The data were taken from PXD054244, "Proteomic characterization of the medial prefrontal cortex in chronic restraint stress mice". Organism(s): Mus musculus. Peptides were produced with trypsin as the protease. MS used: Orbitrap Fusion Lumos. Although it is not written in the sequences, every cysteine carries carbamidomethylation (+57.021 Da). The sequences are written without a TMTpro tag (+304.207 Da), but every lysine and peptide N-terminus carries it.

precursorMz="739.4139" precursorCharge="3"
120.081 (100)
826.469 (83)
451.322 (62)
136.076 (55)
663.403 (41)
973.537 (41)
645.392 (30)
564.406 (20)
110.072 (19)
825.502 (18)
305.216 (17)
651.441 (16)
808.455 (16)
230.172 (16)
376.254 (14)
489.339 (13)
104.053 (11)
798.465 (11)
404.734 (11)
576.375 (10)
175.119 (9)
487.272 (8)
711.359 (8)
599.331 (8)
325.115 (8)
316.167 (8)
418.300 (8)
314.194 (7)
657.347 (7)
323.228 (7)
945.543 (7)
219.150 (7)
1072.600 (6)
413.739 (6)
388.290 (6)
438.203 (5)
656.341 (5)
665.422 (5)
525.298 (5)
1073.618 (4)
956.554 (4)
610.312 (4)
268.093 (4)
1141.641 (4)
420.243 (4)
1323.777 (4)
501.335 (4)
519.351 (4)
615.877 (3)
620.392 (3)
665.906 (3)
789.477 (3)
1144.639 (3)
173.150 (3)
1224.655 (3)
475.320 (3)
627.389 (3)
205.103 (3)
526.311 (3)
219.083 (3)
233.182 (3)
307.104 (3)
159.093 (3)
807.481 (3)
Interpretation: AISSYFVSTMSSSIK (0.99)
Calculated mass: 2215.2056 Da
Matched intensity: 70%
Backbone bonds with an ion: 12 of 14
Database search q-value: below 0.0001
Organism: Mus musculus
Order not shown by the fragments: S8-T9
Fragment ions:
- y1, 451.322
- y2, 564.406
- y3, 651.441
- y5, 825.502
- y6, 956.554
- y8, 1144.639
- b1, 376.254
- b2, 489.339
- b3, 576.375
- b4, 663.403
- b5, 826.469
- b6, 973.537
- b7, 1072.600
- y5-H2O, 807.481
- b4-H2O, 645.392
- b5-H2O, 808.455
- b8-H2O, 1141.641
- a6, 945.543
- MS internal, 219.083
- imm M, 104.053
- imm F, 120.081
- imm Y, 136.076
- tag ion, 305.216